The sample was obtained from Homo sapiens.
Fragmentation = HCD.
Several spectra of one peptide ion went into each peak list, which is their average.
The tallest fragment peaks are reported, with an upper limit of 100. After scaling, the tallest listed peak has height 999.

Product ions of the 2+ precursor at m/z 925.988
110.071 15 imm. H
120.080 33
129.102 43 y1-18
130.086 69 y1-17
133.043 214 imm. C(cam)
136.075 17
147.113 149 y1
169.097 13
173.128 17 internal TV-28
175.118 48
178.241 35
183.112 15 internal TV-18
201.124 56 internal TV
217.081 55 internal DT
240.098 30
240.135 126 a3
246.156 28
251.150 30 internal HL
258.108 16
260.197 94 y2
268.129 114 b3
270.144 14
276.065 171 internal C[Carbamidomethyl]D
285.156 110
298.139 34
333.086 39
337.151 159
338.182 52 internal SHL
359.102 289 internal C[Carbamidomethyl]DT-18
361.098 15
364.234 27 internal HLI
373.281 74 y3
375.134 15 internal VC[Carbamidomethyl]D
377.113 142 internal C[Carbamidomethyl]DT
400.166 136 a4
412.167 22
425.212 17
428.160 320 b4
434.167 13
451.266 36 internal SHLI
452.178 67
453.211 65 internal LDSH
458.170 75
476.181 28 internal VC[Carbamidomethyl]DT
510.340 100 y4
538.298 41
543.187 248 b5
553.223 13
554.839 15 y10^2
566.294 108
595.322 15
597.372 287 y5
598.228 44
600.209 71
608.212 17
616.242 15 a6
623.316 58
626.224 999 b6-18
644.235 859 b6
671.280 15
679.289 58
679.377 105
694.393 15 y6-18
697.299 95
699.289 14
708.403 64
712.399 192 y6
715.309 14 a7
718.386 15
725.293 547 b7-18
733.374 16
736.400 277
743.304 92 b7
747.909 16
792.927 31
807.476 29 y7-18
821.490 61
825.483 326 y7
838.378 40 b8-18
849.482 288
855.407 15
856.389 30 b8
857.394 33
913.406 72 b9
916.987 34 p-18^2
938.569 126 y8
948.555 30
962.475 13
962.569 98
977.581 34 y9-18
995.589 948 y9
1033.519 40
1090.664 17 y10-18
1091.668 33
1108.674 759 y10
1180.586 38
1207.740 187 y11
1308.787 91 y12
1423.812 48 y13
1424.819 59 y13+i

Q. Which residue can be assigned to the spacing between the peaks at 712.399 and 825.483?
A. The spacing of 113.084 matches leucine or isoleucine (L/I), whose residue mass is 113.084.

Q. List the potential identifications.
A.
#1 Q[Gln->pyro-Glu]GVC[Carbamidomethyl]DTVLGLLDSHLIK, near certain, 99%

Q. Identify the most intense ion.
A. m/z 626.224: b6-18, the first 6 residues (QGVCDT), charge 1+ after loss of water.

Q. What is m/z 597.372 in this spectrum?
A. m/z 597.372: y5, the last 5 residues (SHLIK), charge 1+.

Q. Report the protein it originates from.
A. 14-3-3 protein sigma (SFN, P31947), residues 93 to 109.